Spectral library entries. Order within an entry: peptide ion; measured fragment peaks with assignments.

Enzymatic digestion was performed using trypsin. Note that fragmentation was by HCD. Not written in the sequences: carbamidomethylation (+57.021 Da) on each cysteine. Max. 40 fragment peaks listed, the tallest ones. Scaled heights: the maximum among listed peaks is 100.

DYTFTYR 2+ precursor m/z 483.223
> {102.055, 7}
> {110.071, 23}
> {120.081, 17} "imm. F"
> {129.102, 25}
> {130.086, 12}
> {136.076, 70} "imm. Y"
> {147.113, 20}
> {159.112, 8}
> {171.149, 8}
> {175.119, 17} "y1"
> {191.082, 5}
> {193.097, 33}
> {200.139, 8}
> {201.123, 8}
> {221.092, 4}
> {221.129, 10}
> {223.156, 5}
> {228.135, 9}
> {233.093, 7}
> {237.125, 4}
> {251.103, 100} "a2"
> {251.153, 4}
> {258.145, 5}
> {261.157, 5}
> {276.156, 5}
> {279.098, 9} "b2"
> {321.157, 5} "y2-NH3"
> {338.182, 7} "y2"
> {362.134, 5} "b3-H2O"
> {387.187, 5}
> {439.231, 23} "y3"
> {472.279, 5}
> {518.286, 5}
> {586.299, 31} "y4"
> {632.324, 10}
> {643.320, 6}
> {669.336, 4} "y5-H2O"
> {687.346, 61} "y5"
> {697.333, 5}
> {745.410, 13}
P(correct): 99%

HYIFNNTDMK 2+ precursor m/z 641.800
> {136.076, 100} "imm. Y"
> {147.113, 51} "y1"
> {159.092, 15}
> {175.120, 26}
> {183.149, 19}
> {187.145, 17}
> {189.087, 23} "TD-CO internal"
> {200.140, 18}
> {217.083, 19} "TD internal"
> {217.137, 18}
> {226.119, 13}
> {233.093, 15}
> {249.156, 15}
> {250.120, 55}
> {261.157, 15}
> {273.135, 81} "a2"
> {278.153, 36} "y2"
> {301.130, 69} "b2"
> {337.152, 33}
> {396.205, 26} "b3-H2O"
> {414.214, 18} "b3"
> {475.240, 17}
> {504.239, 21}
> {545.768, 18}
> {546.270, 19}
> {560.278, 21}
> {608.271, 14} "y5"
> {722.315, 15} "y6"
> {797.337, 13}
> {869.384, 20} "y7"
> {910.414, 18}
> {965.438, 16} "y8-NH3"
> {977.454, 24} "a8"
> {982.469, 46} "y8"
> {1005.444, 20} "b8"
> {1007.476, 53}
> {1066.510, 15}
> {1090.508, 13}
> {1145.532, 22} "y9"
> {1146.566, 13}
P(correct): 99%

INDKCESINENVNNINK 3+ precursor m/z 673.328
> {200.140, 19} "a2"
> {210.027, 19}
> {216.098, 33}
> {226.083, 30}
> {226.119, 24}
> {228.135, 34} "b2"
> {229.093, 33}
> {244.093, 100}
> {244.126, 22} "y2-NH3"
> {260.197, 45}
> {261.156, 100} "y2"
> {276.158, 21}
> {343.164, 21} "b3"
> {357.178, 58}
> {528.224, 18}
> {551.806, 20}
> {602.329, 80} "y5"
> {616.806, 21}
> {664.840, 28}
> {665.320, 18}
> {701.401, 41} "y6"
> {730.346, 29}
> {747.389, 21}
> {815.436, 53} "y7"
> {829.356, 23} "b7-H2O"
> {830.350, 25} "b7-NH3"
> {843.413, 25}
> {847.354, 59} "b7"
> {848.384, 19}
> {876.440, 42}
> {877.433, 19}
> {895.430, 19}
> {944.477, 23} "y8"
> {989.512, 79}
> {1058.510, 42} "y9"
> {1059.529, 22}
> {1070.544, 30}
> {1086.503, 38}
> {1102.591, 32}
> {1103.581, 29}
P(correct): 99%